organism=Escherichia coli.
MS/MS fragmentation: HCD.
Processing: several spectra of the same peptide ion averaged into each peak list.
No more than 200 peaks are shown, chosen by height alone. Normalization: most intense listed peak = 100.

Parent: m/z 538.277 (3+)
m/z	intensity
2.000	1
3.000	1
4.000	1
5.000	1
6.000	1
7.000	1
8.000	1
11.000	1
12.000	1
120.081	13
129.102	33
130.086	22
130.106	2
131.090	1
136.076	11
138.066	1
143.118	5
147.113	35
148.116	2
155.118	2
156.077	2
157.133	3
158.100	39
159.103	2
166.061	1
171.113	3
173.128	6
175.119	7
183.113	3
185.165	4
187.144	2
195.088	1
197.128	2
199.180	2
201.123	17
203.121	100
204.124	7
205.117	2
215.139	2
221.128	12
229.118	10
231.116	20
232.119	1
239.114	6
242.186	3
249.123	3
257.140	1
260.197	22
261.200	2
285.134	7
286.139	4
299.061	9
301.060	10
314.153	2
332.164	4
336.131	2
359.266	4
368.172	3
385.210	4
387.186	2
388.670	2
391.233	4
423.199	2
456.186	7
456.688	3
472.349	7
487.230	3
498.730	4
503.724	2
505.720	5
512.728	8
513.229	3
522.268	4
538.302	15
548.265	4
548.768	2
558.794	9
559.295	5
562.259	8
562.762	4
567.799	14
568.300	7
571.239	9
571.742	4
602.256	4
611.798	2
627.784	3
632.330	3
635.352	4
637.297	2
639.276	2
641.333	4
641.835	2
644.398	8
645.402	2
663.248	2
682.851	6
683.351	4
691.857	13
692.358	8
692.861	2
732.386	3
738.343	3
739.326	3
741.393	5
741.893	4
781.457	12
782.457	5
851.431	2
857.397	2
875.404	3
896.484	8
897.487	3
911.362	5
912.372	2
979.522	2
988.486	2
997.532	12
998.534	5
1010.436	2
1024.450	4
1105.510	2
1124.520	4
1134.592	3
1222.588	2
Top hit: MVTFHTN[+0.9840]HGDIVIK [0.99]
Monoisotopic mass: 1611.8079 Da
Bond coverage: 12 of 13
Species: Escherichia coli
Order not shown by the fragments: G9-D10
Peaks accounted for: y1 +K at 147.113, y2 +I at 260.197, y3 +V at 359.266, y4 +I at 472.349, y6 +GD at 644.398, y7 +H at 781.457, y7²⁺ at 391.233, y8 +N[+0.9840] at 896.484, y9 +T at 997.532, y10 +H at 1134.592, y10²⁺ at 567.799, y11²⁺ +F at 641.333, y12²⁺ +T at 691.857, y13²⁺ +V at 741.393, b2 +MV at 231.116, b3 +T at 332.164, b10²⁺ at 571.239, b11²⁺ +I at 627.784, y1-H2O at 129.102, y1-NH3 at 130.086, y2-H2O at 242.186, y9-H2O at 979.522, y10-H2O²⁺ at 558.794, y11-H2O²⁺ at 632.330, y12-H2O²⁺ at 682.851, y13-H2O²⁺ at 732.386, b3-H2O at 314.153, a2 at 203.121, int VT-CO at 173.128, int VT-H2O at 183.113, int HG at 195.088, int VT at 201.123, int TF-CO at 221.128, int DI at 229.118, int HT at 239.114, int TF at 249.123, int FH-CO at 257.140, int FH at 285.134, int GDI at 286.139, int GDIV at 385.210, int HGDI at 423.199, int TFHT at 487.230, Imm-F at 120.081, y1-H2O isotope at 130.106, y1-NH3 isotope at 131.090, y1 isotope at 148.116, a2 isotope at 204.124, b2 isotope at 232.119, y2 isotope at 261.200, y10-H2O²⁺ isotope at 559.295, y10²⁺ isotope at 568.300, b10²⁺ isotope at 571.742, y11²⁺ isotope at 641.835, y6 isotope at 645.402, y12-H2O²⁺ isotope at 683.351, y12²⁺ isotope at 692.358, y12²⁺ 2nd isotope at 692.861, y13²⁺ isotope at 741.893, y7 isotope at 782.457, y8 isotope at 897.487, y9 isotope at 998.534